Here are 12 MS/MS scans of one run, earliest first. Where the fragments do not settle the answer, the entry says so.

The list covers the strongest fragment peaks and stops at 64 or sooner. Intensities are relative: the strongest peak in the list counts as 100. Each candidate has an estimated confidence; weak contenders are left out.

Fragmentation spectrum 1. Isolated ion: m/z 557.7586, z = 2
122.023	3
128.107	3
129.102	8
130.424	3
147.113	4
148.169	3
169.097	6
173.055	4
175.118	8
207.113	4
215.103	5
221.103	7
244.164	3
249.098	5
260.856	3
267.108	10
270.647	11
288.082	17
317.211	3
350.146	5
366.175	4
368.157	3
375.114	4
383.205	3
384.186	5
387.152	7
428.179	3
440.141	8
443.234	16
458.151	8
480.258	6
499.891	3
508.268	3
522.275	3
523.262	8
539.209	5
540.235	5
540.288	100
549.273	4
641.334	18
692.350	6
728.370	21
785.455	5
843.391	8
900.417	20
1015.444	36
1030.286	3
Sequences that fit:
- VN[Deamidated]GDSTPPGNR 99%
Formula: C44H71N15O19; Error: -2.2 ppm; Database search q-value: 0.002
What each peak is: 173.055 (internal N[Deamidated]G) | 175.118 (y(1)) | 215.103 (b(2)) | 270.647 (y(5) 2+) | 288.082 (internal N[Deamidated]GD) | 366.175 (internal PPGN) | 375.114 (internal N[Deamidated]GDS) | 387.152 (b(4)) | 443.234 (y(4)) | 523.262 (y(5)-NH3) | 540.288 (y(5)) | 641.334 (y(6)) | 728.370 (y(7)) | 843.391 (y(8)) | 900.417 (y(9)) | 1015.444 (y(10))

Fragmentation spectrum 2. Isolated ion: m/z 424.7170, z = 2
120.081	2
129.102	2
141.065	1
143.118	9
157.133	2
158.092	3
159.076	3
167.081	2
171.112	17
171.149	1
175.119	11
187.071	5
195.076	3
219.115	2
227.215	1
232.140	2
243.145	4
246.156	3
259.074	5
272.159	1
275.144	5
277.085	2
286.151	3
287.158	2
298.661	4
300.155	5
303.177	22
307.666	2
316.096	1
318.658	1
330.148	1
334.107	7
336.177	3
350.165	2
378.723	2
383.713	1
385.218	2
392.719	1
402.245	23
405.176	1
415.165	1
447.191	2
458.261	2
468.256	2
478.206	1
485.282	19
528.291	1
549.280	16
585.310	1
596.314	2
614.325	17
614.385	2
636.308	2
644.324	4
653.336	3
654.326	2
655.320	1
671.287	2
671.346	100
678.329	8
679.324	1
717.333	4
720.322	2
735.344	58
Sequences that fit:
- IGEM[Oxidation]VGAR 99%
Formula: C34H61N11O12S; Error: -3.2 ppm; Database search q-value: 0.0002; Organism: Marchantia polymorpha
What each peak is: 143.118 (a(2)) | 158.092 (y(1)-NH3) | 159.076 (internal GE-CO) | 171.112 (b(2)) | 175.119 (y(1)) | 187.071 (internal GE) | 243.145 (y(5)-CH4SO 2+) | 246.156 (y(2)) | 259.074 (internal EM[Oxidation]-H2O) | 272.159 (a(3)) | 275.144 (y(5) 2+) | 277.085 (internal EM[Oxidation]) | 286.151 (y(3)-NH3) | 300.155 (b(3)) | 303.177 (y(3)) | 316.096 (internal GEM[Oxidation]-H2O) | 334.107 (internal GEM[Oxidation]) | 385.218 (y(4)-NH3) | 392.719 (parent-CH4SO 2+) | 402.245 (y(4)) | 447.191 (b(4)) | 485.282 (y(5)-CH4SO) | 549.280 (y(5)) | 614.325 (y(6)-CH4SO) | 671.346 (y(7)-CH4SO) | 678.329 (y(6)) | 717.333 (y(7)-H2O) | 735.344 (y(7))

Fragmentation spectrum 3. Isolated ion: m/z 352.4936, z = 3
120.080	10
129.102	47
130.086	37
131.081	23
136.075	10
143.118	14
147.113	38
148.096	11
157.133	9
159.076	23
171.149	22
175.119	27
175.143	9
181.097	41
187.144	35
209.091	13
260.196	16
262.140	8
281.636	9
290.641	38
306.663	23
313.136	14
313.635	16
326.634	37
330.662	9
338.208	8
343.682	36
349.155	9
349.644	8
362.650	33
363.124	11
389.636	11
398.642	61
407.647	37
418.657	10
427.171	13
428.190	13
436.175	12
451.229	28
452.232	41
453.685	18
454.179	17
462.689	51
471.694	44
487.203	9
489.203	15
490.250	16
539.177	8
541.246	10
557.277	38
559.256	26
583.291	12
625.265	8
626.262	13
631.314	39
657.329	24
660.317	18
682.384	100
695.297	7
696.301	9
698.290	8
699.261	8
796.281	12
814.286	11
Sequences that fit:
- IASNLDAADK plus a calcium ion in place of two protons (+37.947 Da), site not determined 40%
- another sequence or form 60%
What each peak is: 129.102 (y(1)-H2O) | 130.086 (y(1)-NH3) | 147.113 (y(1)) | 157.133 (a(2)) | 262.140 (y(2)) | 326.634 (y(6)-H2O 2+) | 427.171 (y(8)-H2O 2+) | 436.175 (y(8) 2+) | 462.689 (y(9)-H2O 2+) | 471.694 (y(9) 2+) | 539.177 (y(5)-H2O)

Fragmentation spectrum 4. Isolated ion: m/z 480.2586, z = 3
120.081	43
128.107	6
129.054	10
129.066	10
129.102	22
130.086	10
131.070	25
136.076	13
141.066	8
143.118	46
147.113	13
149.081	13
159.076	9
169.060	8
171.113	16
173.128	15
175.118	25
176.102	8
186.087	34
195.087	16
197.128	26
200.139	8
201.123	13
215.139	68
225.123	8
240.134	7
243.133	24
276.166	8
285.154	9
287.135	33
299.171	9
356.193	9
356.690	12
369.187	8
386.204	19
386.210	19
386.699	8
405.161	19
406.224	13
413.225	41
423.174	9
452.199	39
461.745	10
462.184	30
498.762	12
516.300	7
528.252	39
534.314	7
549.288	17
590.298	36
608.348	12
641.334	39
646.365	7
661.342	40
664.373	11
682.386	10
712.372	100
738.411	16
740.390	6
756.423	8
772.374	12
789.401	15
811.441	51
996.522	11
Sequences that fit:
- ELVTGQVAIDHTR 99%
Formula: C61H103N19O21; Error: -2.5 ppm; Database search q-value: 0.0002
What each peak is: 141.066 (internal TG-H2O) | 143.118 (internal VA-CO) | 159.076 (internal TG) | 171.113 (internal VA) | 173.128 (internal VT-CO) | 175.118 (y(1)) | 186.087 (internal GQ) | 201.123 (internal VT) | 215.139 (a(2)) | 225.123 (b(2)-H2O) | 243.133 (b(2)) | 276.166 (y(2)) | 285.154 (internal GQV) | 287.135 (internal TGQ) | 299.171 (internal QVA) | 356.193 (internal GQVA) | 356.690 (y(6) 2+) | 386.204 (internal VTGQ) | 406.224 (y(7) 2+) | 413.225 (y(3)) | 461.745 (y(8)-NH3 2+) | 498.762 (y(9) 2+) | 528.252 (y(4)) | 549.288 (y(10) 2+) | 641.334 (y(5)) | 646.365 (y(12)-H2O 2+) | 712.372 (y(6)) | 811.441 (y(7)) | 996.522 (y(9))

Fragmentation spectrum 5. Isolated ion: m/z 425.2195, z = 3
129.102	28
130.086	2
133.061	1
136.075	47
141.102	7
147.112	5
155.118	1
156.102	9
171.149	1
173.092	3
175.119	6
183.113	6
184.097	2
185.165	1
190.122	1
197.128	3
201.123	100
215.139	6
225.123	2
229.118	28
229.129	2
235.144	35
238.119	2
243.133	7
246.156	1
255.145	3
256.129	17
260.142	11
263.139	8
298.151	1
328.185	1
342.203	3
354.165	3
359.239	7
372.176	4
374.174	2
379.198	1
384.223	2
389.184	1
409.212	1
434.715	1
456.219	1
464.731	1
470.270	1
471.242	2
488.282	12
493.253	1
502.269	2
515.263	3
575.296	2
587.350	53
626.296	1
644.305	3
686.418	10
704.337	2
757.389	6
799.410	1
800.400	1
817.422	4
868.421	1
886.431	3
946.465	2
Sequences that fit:
- DIVELEM[Oxidation]KH[Oxidation]K 70%
- another sequence or form 30%
What each peak is: 129.102 (y(1)-H2O) | 130.086 (y(1)-NH3) | 147.112 (y(1)) | 201.123 (a(2)) | 229.118 (b(2)) | 328.185 (b(3)) | 342.203 (internal IVE) | 354.165 (internal ELE-H2O) | 372.176 (internal ELE) | 409.212 (y(6) 2+) | 464.731 (y(7)-H2O 2+) | 471.242 (internal VELE) | 575.296 (y(4)) | 704.337 (y(5)) | 799.410 (y(6)-H2O) | 800.400 (y(6)-NH3) | 817.422 (y(6)) | 946.465 (y(7))

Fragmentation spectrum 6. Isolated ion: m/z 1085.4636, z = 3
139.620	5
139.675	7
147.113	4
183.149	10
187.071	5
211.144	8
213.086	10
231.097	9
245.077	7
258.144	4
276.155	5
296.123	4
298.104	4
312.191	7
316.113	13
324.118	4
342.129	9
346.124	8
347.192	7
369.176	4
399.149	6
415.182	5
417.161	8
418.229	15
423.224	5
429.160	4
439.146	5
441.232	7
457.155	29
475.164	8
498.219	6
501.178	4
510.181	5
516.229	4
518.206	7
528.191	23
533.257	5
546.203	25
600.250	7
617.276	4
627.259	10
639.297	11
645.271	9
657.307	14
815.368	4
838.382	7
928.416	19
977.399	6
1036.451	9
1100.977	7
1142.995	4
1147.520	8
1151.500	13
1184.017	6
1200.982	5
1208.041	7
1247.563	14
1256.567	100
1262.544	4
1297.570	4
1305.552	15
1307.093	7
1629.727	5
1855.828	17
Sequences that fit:
- ETEDAVPLTESEPEANLS[Phospho]DRAEEEDAAEK 85%
- another sequence or form 15%
Formula: C129H205N34O62P; Error: +0.6 ppm; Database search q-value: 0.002; Organism: Marchantia polymorpha
What each peak is: 147.113 (y(1)) | 183.149 (internal PL-CO) | 187.071 (internal DA) | 211.144 (internal PL) | 213.086 (b(2)-H2O) | 231.097 (b(2)) | 245.077 (internal ED) | 258.144 (y(2)-H2O) | 276.155 (y(2)) | 298.104 (internal EDA-H2O) | 312.191 (internal PLT) | 316.113 (internal EDA) | 342.129 (b(3)-H2O) | 346.124 (internal TED) | 347.192 (y(3)) | 415.182 (internal EDAV) | 417.161 (internal TEDA) | 418.229 (y(4)) | 441.232 (internal PLTE) | 457.155 (b(4)-H2O) | 475.164 (b(4)) | 516.229 (y(5)-NH3) | 518.206 (a(5)) | 528.191 (b(5)-H2O) | 533.257 (y(5)) | 546.203 (b(5)) | 617.276 (a(6)) | 627.259 (b(6)-H2O) | 645.271 (b(6)) | 657.307 (internal PLTESE) | 815.368 (y(15)-H3PO4 2+) | 928.416 (y(17)-H3PO4 2+) | 977.399 (y(17) 2+) | 1036.451 (y(19)-H3PO4 2+) | 1100.977 (y(20)-H3PO4 2+) | 1147.520 (y(10)) | 1151.500 (y(21)-H3PO4 2+) | 1208.041 (y(22)-H3PO4 2+) | 1256.567 (y(23)-H3PO4 2+) | 1262.544 (y(11)) | 1305.552 (y(23) 2+) | 1629.727 (y(15)-H3PO4) | 1855.828 (y(17)-H3PO4)

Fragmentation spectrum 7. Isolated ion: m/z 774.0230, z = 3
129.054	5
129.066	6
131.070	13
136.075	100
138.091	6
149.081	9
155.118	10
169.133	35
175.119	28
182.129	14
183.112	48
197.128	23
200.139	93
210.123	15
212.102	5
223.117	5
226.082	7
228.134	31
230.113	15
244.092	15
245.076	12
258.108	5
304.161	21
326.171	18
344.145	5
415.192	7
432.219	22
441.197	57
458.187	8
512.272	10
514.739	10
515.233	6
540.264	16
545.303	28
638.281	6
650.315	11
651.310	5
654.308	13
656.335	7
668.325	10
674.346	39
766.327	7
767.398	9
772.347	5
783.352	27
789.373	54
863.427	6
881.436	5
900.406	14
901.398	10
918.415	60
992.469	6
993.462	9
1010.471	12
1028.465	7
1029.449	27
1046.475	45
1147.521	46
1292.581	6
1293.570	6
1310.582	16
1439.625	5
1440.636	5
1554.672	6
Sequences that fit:
- QVPVEDVNEYTQEDELQER 99%
Formula: C97H150N26O40; Error: -1.3 ppm; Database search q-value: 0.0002
What each peak is: 136.075 (Y immonium) | 169.133 (internal VP-CO) | 175.119 (y(1)) | 197.128 (internal VP) | 200.139 (a(2)) | 210.123 (b(2)-H2O) | 212.102 (internal TQ-H2O) | 226.082 (internal NE-H2O) | 228.134 (b(2)) | 230.113 (internal TQ) | 244.092 (internal NE) | 245.076 (internal ED) | 258.108 (internal QE) | 304.161 (y(2)) | 326.171 (internal PVE) | 344.145 (internal VED) | 415.192 (y(3)-NH3) | 432.219 (y(3)) | 441.197 (internal PVED) | 458.187 (internal EDVN) | 514.739 (y(8)-H2O 2+) | 540.264 (internal PVEDV) | 545.303 (y(4)) | 650.315 (b(6)-H2O) | 654.308 (internal PVEDVN) | 656.335 (y(5)-H2O) | 668.325 (b(6)) | 674.346 (y(5)) | 767.398 (b(7)) | 772.347 (y(6)-NH3) | 789.373 (y(6)) | 863.427 (b(8)-H2O) | 881.436 (b(8)) | 900.406 (y(7)-H2O) | 918.415 (y(7)) | 992.469 (b(9)-H2O) | 1010.471 (b(9)) | 1028.465 (y(8)-H2O) | 1029.449 (y(8)-NH3) | 1046.475 (y(8)) | 1147.521 (y(9)) | 1292.581 (y(10)-H2O) | 1310.582 (y(10)) | 1439.625 (y(11)) | 1440.636 (y(11) iso1)

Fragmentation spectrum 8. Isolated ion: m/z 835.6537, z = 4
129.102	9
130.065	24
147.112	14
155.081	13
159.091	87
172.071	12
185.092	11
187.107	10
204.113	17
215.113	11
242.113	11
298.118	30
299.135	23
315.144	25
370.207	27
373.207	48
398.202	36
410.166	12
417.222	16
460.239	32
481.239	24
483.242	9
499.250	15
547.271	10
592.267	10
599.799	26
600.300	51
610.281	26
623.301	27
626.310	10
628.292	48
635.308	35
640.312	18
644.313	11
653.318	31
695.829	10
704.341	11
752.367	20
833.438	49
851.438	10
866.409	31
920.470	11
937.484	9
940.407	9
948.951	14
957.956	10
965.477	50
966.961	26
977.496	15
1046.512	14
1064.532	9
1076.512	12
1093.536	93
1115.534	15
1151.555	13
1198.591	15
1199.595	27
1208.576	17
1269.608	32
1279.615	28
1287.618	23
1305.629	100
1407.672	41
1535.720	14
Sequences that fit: unidentified

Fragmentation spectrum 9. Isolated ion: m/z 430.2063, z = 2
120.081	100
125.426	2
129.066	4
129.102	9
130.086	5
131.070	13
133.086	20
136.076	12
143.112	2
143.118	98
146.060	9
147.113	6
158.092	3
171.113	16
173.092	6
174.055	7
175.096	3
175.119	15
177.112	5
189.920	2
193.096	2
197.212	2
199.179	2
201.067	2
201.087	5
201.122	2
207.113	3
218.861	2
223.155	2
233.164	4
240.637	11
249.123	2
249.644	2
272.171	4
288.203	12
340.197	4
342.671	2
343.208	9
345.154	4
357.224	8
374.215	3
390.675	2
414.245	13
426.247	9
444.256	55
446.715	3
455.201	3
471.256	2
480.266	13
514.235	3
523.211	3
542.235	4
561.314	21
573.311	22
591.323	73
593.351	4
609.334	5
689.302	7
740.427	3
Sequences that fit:
- GLFSS[Phospho]LR 95%
Formula: C35H59N10O13P; Error: -2.4 ppm; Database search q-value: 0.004
What each peak is: 120.081 (F immonium) | 143.118 (a(2)) | 158.092 (y(1)-NH3) | 171.113 (b(2)) | 175.119 (y(1)) | 288.203 (y(2)) | 345.154 (y(5) 2+) | 357.224 (y(3)-H3PO4) | 444.256 (y(4)-H3PO4) | 455.201 (y(3)) | 542.235 (y(4)) | 591.323 (y(5)-H3PO4) | 689.302 (y(5))

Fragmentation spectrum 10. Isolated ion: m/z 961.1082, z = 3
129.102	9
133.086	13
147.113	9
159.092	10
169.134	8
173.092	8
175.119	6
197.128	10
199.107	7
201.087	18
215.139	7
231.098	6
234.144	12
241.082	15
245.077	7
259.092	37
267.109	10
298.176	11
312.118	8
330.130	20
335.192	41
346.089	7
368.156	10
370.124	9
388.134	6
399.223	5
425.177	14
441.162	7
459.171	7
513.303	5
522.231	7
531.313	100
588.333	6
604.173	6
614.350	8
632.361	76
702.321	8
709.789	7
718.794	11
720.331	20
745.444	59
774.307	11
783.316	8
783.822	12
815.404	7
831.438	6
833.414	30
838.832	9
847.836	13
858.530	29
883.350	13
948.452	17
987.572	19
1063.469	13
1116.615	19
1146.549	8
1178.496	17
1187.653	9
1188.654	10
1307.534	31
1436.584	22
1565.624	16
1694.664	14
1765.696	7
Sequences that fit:
- HETGPPTLDDDEEEEAEEIITPVTSK 99%
Formula: C121H189N29O52; Error: -0.3 ppm; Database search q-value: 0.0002
What each peak is: 129.102 (y(1)-H2O) | 147.113 (y(1)) | 169.134 (internal PV-CO) | 173.092 (internal EA-CO) | 197.128 (internal PV) | 199.107 (internal PT) | 201.087 (internal EA) | 215.139 (internal TL) | 231.098 (internal ET) | 234.144 (y(2)) | 241.082 (internal EE-H2O) | 245.077 (internal DE) | 259.092 (internal EE) | 267.109 (b(2)) | 298.176 (internal TPV) | 312.118 (internal EEA-H2O) | 330.130 (internal EEA) | 335.192 (y(3)) | 346.089 (internal DDD) | 368.156 (b(3)) | 370.124 (internal EEE-H2O) | 388.134 (internal EEE) | 399.223 (internal TPVT) | 425.177 (b(4)) | 459.171 (internal LDDD) | 513.303 (y(5)-H2O) | 522.231 (b(5)) | 531.313 (y(5)) | 614.350 (y(6)-H2O) | 632.361 (y(6)) | 702.321 (b(7)-H2O) | 709.789 (b(13)-H2O 2+) | 718.794 (b(13) 2+) | 720.331 (b(7)) | 745.444 (y(7)) | 774.307 (b(14)-H2O 2+) | 783.316 (b(14) 2+) | 783.822 (b(14) 2+ iso1) | 815.404 (b(8)-H2O) | 833.414 (b(8)) | 838.832 (b(15)-H2O 2+) | 847.836 (b(15) 2+) | 858.530 (y(8)) | 883.350 (b(16) 2+) | 987.572 (y(9)) | 1063.469 (b(10)) | 1116.615 (y(10)) | 1178.496 (b(11)) | 1187.653 (y(11)) | 1188.654 (y(11) iso1) | 1307.534 (b(12)) | 1436.584 (b(13)) | 1565.624 (b(14)) | 1694.664 (b(15)) | 1765.696 (b(16))

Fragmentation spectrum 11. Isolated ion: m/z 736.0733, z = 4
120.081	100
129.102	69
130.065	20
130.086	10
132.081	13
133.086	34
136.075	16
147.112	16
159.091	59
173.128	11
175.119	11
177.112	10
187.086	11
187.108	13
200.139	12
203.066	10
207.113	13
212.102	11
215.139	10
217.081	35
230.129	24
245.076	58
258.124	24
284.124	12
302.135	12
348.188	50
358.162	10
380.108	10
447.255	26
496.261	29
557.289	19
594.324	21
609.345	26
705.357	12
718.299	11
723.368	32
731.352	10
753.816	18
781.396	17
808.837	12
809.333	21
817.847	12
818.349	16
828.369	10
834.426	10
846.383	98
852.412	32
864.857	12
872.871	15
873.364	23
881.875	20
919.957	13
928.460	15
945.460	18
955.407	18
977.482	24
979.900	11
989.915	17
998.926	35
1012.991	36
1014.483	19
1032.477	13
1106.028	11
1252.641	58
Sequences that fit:
- KAELDSSDVSFQQADETSLEEFVGGSK plus a calcium ion in place of two protons (+37.947 Da), site not determined 90%
What each peak is: 120.081 (F immonium) | 129.102 (y(1)-H2O) | 130.086 (y(1)-NH3) | 147.112 (y(1)) | 187.108 (internal VS) | 200.139 (b(2)) | 203.066 (internal DS) | 284.124 (internal SDV-H2O) | 302.135 (internal SDV) | 348.188 (y(4)) | 358.162 (internal ELD) | 447.255 (y(5)) | 557.289 (b(5)) | 594.324 (y(6)) | 705.357 (y(7)-H2O) | 718.299 (y(13) 2+) | 723.368 (y(7)) | 731.352 (b(7)) | 753.816 (y(14) 2+) | 808.837 (y(15)-H2O 2+) | 809.333 (y(15)-NH3 2+) | 817.847 (y(15) 2+) | 818.349 (y(15) 2+ iso1) | 828.369 (b(8)-H2O) | 846.383 (b(8)) | 852.412 (y(8)) | 872.871 (y(16)-H2O 2+) | 873.364 (y(16)-NH3 2+) | 881.875 (y(16) 2+) | 945.460 (b(9)) | 955.407 (y(17) 2+) | 979.900 (b(18)-H2O 2+) | 989.915 (y(18)-H2O 2+) | 998.926 (y(18) 2+) | 1014.483 (b(10)-H2O) | 1032.477 (b(10))

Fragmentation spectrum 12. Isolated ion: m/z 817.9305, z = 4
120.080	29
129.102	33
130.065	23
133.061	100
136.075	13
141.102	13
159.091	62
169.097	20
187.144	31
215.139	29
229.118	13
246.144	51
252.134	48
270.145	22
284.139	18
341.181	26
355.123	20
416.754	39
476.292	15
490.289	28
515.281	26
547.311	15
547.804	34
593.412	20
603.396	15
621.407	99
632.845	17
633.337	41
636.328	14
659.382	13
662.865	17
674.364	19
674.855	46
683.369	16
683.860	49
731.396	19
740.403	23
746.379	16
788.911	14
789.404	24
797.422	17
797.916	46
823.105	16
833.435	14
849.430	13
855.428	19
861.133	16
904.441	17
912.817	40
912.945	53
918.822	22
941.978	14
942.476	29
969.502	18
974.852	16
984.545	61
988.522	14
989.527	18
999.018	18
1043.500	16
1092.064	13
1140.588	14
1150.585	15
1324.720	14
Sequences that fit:
- LTAHEVLSHPWISVDGEAPDKPLDNAVLSR picked at isotope +2 60%
- another sequence or form 40%
What each peak is: 159.091 (W immonium) | 187.144 (a(2)) | 215.139 (b(2)) | 341.181 (internal PDK) | 633.337 (b(6)-H2O) | 636.328 (b(11) 2+) | 659.382 (y(6)) | 662.865 (y(12) 2+) | 683.860 (b(12)-H2O 2+) | 941.978 (y(18) 2+) | 942.476 (y(18) 2+ iso1) | 984.545 (y(9)) | 988.522 (b(9)) | 989.527 (b(9) iso1) | 1324.720 (y(12))

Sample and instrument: Sample source (organism): Marchantia polymorpha. Enzyme: trypsin. Instrument and fragmentation method: Orbitrap Exploris 480, HCD.